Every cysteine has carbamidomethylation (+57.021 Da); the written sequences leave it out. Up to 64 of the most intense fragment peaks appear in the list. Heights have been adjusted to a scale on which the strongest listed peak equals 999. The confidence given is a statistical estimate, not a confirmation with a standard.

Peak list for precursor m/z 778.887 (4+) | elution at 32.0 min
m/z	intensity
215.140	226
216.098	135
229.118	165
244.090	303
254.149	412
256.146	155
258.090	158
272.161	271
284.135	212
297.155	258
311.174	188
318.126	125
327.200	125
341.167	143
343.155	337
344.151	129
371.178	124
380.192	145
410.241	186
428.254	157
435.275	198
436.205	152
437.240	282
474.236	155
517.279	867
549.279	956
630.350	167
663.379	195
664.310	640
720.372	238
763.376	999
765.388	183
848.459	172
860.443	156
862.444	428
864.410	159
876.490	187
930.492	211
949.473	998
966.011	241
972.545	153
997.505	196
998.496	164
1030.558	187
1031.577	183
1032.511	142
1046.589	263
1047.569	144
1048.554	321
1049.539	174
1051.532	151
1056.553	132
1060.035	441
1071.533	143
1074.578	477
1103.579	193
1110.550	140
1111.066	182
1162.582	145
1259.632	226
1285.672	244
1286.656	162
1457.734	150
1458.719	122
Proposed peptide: AGSVLVQAGPWVGYEQANCKGEQFVFE(me)K
Probability: 0.40
Measured neutral mass: 3111.519 Da
Peak labels:
mz,ion
216.098,b3
272.161,y2-18
297.155,b4-18
410.241,b5-18
428.254,b5
437.240,y3
864.410,y14^2
997.505,y8
1048.554,b11-18
1049.539,b11-17

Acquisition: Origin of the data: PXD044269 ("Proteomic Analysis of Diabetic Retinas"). The sample under study is from Mus musculus. The sample: strain: C57BL/6J; material: retina; extract: global proteome (no glycan enrichment). The proteins were cleaved with trypsin. MS2 spectra: HCD, acquired on LTQ Orbitrap Velos.